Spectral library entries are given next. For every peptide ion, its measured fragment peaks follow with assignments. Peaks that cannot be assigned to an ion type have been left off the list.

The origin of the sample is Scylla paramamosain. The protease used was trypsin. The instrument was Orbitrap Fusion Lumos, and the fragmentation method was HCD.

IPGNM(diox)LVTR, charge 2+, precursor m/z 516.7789
112.087 3 R-NH3 immonium
127.087 8 int(PG-CO)
155.082 10 int(PG)
158.092 5 y1-NH3
175.119 23 y1
183.149 21 a2
211.144 6 b2
259.140 5 y2-NH3
269.125 6 int(PGN)
276.167 8 y2
278.081 4 int(NM(diox))
335.102 13 int(GNM(diox))
375.235 10 y3
391.165 3 int(NM(diox)L)
432.155 8 int(PGNM(diox))
448.186 5 int(GNM(diox)L)
451.723 6 y8-NH3²⁺
460.237 16 y8²⁺
488.319 8 y4
528.212 3 b5-NH3
545.239 5 b5
651.349 11 y5
748.366 4 y6-NH3
765.392 22 y6
805.387 11 y7-NH3
822.413 100 y7
919.466 22 y8
Assignment confidence: 90%